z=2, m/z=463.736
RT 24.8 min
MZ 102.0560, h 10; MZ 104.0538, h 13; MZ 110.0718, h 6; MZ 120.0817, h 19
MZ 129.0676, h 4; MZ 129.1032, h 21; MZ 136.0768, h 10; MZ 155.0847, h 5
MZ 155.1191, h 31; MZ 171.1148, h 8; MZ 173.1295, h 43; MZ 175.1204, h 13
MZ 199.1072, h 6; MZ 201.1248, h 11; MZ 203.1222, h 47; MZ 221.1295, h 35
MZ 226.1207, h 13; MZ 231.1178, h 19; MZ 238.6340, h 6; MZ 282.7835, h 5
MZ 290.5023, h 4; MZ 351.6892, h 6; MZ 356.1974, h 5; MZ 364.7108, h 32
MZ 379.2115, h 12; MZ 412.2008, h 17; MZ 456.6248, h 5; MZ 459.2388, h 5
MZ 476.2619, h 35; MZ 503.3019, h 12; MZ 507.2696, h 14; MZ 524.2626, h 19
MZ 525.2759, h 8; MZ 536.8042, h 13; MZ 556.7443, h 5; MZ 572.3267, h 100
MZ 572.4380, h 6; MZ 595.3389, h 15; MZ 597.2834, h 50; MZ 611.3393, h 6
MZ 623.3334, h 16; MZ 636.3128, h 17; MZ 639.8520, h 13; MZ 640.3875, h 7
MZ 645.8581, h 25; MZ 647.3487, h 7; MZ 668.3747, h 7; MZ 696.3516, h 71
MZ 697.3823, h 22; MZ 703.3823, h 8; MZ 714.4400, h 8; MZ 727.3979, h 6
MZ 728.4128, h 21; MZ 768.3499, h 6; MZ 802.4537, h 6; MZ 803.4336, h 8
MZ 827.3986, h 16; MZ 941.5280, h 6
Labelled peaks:
  175.1204 y1
  379.2115 y3
  597.2834 y5
  696.3516 y6
  827.3986 y7
  231.1178 b2
  203.1222 a2
  104.0538 immonium M
  120.0817 immonium F
Peptide: VMVSMFGR (firm, 99%)
Mods: none
Molecular formula: C40H67N11O10S2
Theoretical neutral mass: 925.4514 Da
Intensity explained: 27%
Protein's organism: Acididesulfobacillus acetoxydans
Measured neutral mass: 925.457 Da
Likely co-fragmented peptide: RFYGVMEGQFR (3+, m/z 463.90): y4 507.2696, b4 524.2626, b5 623.3334, y5 636.3128

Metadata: Organism of origin: Acididesulfobacillus acetoxydans. Sample details: strain: DSM 29876; material: cells; medium: anoxic basal medium with glycerol and yeast extract; time: mid-exponential phase; treatment: sulfate as electron acceptor (20 mM sulfate). The proteins were cleaved with trypsin. The fragmentation method was HCD, and the measurements were made on Orbitrap Exploris 480.